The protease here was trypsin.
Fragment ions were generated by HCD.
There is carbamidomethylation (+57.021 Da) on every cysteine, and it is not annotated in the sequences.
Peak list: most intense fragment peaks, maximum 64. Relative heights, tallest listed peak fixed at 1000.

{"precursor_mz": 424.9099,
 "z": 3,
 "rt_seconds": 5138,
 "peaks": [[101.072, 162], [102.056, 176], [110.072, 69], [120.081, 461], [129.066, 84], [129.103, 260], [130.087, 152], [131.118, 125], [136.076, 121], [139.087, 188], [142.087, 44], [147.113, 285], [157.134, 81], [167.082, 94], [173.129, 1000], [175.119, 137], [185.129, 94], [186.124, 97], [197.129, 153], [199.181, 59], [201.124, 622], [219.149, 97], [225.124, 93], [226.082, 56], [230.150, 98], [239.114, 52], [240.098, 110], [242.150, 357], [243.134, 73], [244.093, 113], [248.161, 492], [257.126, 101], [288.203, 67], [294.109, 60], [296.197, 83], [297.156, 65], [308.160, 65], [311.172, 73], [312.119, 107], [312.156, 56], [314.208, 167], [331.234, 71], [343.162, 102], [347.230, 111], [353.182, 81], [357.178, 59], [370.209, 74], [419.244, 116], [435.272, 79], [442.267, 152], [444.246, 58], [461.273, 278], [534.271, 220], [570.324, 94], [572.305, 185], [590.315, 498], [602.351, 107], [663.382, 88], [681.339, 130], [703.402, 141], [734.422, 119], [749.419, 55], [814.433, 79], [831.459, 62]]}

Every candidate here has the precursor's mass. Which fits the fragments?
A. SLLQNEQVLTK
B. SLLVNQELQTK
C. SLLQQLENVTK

Candidate C. Number of matched b and y ions: 6 for A, 4 for B and 11 for C.

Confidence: very high
Fragment annotation: imm. Q (101.072), imm. E (102.056), y1-H2O (129.103), y1-NH3 (130.087), y1 (147.113), a2 (173.129), b2 (201.124), int LE-H2O (225.124), int EN-H2O (226.082), y2-H2O (230.150), int LQ (242.150), int LE (243.134), int EN (244.093), y2 (248.161), int QQ (257.126), b3-H2O (296.197), b3 (314.208), int ENV (343.162), y3 (347.230), int LEN (357.178), int LQQ (370.209), b4 (442.267), y4-NH3 (444.246), y4 (461.273), b5 (570.324), y5-H2O (572.305), y5 (590.315), y6 (703.402), y7-NH3 (814.433), y7 (831.459)